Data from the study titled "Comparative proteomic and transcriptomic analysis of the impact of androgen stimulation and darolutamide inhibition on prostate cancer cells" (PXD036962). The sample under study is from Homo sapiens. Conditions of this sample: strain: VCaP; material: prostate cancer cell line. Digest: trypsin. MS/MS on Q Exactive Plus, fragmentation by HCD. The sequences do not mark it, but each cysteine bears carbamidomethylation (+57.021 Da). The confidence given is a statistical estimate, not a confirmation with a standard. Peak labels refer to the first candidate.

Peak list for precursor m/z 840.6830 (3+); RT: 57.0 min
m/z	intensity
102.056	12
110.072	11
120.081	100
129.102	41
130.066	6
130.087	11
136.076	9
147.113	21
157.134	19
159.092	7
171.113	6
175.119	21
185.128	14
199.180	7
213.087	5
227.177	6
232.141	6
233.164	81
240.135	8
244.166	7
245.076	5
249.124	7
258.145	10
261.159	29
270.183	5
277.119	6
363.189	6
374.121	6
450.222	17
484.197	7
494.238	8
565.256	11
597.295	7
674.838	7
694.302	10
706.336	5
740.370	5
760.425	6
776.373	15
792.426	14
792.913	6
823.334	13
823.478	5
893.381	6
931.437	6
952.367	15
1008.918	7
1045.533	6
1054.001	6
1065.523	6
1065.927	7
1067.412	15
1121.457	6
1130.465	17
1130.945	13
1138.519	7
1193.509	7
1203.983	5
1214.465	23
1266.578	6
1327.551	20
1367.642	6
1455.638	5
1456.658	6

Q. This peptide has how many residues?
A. 21 residues in total.

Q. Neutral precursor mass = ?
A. 2519.027 Da, the result of (m/z minus 1.00728) times 3.

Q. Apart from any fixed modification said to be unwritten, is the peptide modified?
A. No modification to report.

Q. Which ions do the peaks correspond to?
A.
147.113  y1
363.189  y3
450.222  y4
565.256  y5
694.302  y6
823.334  y7
952.367  y8
1067.412  y9
1214.465  y10
1327.551  y11
1455.638  y12
893.381  y15²⁺
1065.927  y18²⁺
1130.465  y19²⁺
1203.983  y20²⁺
261.159  b2
1193.509  b10
129.102  y1-H2O
130.087  y1-NH3
258.145  y2-H2O
130.066  y2-NH3²⁺
1121.457  y19-H2O²⁺
233.164  a2
245.076  internal-ED
249.124  internal-FE-CO
277.119  internal-FE
374.121  internal-DEE
102.056  imm E
120.081  imm F

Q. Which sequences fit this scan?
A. LFEDDDSNEKLFDEEEDSSEK
Confidence: confident
Could also be: none

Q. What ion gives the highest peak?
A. m/z: 120.081 | Ion: imm F | Description: the immonium ion of phenylalanine